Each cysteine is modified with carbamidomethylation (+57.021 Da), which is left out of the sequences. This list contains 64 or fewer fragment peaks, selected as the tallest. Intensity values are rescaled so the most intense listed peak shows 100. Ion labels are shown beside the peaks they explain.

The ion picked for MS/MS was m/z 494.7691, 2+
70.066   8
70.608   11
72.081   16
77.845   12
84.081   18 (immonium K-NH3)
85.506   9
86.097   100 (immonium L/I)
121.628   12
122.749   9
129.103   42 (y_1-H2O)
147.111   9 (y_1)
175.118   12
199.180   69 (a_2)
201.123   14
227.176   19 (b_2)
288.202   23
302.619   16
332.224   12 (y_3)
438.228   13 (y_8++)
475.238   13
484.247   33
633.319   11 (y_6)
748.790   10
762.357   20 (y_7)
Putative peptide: LLEADDGKK
Conf.: 99%
Mods: none | Calculated mass: 987.5237 Da | Precursor error: -0.0 ppm | Matched intensity: 62% | Bonds covered: 5 of 8 | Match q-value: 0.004 | Protein match: Structural maintenance of chromosomes protein (ASPBRDRAFT_51403, A0A1L9UVQ4) | Location: 520-528 | Organism: Aspergillus brasiliensis | Measured neutral mass: 987.524 Da | Order taken from the database: A4-D6, G7-K8

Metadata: This one is from Aspergillus brasiliensis CBS 101740. Shotgun proteomics compared Aspergillus brasiliensis conidia exposed to a high-fluence pulsed-light treatment (xenon lamp) with untreated conidia, to assess molecular alterations such as oxidative damage. Four biological replicates per condition, label-free. The sample: strain: CBS 101740; material: conidia; treatment: untreated control; dose: 0 J/cm2. Protease used: trypsin. The instrument used was Q Exactive HF.